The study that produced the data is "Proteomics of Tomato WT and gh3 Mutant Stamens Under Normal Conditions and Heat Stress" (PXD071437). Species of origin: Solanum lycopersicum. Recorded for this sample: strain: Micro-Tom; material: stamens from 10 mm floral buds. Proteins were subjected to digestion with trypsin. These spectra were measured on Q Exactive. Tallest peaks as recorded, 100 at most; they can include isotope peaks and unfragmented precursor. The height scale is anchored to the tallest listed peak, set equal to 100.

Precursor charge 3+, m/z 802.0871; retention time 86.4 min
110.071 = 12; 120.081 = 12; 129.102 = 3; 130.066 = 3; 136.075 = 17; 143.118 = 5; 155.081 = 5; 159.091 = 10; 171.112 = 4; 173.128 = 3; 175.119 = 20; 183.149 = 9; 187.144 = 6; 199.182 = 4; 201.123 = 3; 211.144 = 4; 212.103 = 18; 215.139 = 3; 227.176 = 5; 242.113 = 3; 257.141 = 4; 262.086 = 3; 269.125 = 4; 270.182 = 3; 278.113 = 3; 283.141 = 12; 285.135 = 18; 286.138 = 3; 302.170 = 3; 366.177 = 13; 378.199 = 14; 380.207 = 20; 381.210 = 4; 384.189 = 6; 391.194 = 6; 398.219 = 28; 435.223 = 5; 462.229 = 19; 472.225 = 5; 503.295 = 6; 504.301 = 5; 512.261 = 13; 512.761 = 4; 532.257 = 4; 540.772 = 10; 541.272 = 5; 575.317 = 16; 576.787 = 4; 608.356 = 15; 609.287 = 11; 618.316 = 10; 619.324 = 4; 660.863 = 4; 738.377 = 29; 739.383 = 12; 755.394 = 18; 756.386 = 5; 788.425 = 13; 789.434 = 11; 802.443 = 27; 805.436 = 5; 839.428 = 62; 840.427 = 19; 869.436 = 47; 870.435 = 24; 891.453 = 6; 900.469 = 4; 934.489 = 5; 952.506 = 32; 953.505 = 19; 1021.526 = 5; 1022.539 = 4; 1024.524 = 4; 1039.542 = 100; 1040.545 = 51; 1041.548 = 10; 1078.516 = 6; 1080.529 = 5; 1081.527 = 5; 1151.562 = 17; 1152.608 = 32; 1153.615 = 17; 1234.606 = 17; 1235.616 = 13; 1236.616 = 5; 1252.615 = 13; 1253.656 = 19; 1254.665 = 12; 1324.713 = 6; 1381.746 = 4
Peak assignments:
mz,ion
175.12,y1
391.19,y3
462.23,y4
575.32,y5
738.38,y6
839.43,y7
952.51,y8
1039.54,y9
1324.71,y12
1381.75,y13
285.14,b2
398.22,b3
608.36,b5
755.39,b6
378.20,b6²⁺
869.44,b7
435.22,b7²⁺
512.26,b9²⁺
1080.53,b10
540.77,b10²⁺
1151.56,b11
1252.62,b12
934.49,y8-H2O
1021.53,y9-H2O
380.21,b3-H2O
805.44,b7-CH4SO
532.26,b10-NH3²⁺
1234.61,b12-H2O
257.14,a2
155.08,internal PG
173.13,internal IS-CO
183.15,internal LP-CO
187.14,internal TI-CO
201.12,internal IS
211.14,internal LP
212.10,internal NP
215.14,internal TI
262.09,internal M[Oxidation]N
269.13,internal NPG
283.14,internal PGGA
302.17,internal TIS
384.19,internal PGGAT
472.23,internal PIM[Oxidation]N
110.07,H immonium
120.08,F immonium
136.08,Y immonium
286.14,b2 iso1
381.21,b3-H2O iso1
512.76,b9²⁺ iso1
541.27,b10²⁺ iso1
739.38,y6 iso1
840.43,y7 iso1
870.44,b7 iso1
953.51,y8 iso1
1040.55,y9 iso1
1041.55,y9 iso2
1081.53,b10 iso1
1235.62,b12-H2O iso1
1236.62,b12-H2O iso2
Candidate peptides:
1. HFLPIM[Oxidation]NPGGATISLTYIASER - strong, 90%
Modifications: oxidation on M6; Monoisotopic mass: 2403.2257 Da; Precursor error: +5.7 ppm; Explained intensity: 76%; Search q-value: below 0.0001; Protein match: Enoyl-[acyl-carrier-protein] reductase [NADH], chloroplastic (LOC101252237, A0A3Q7IJL4); Residues: 246-267; Taxon: Solanum lycopersicum; Neutral mass: 2403.239 Da; Stretches of unproven order: H1-F2, P4-I5, P8-G9, S20-E21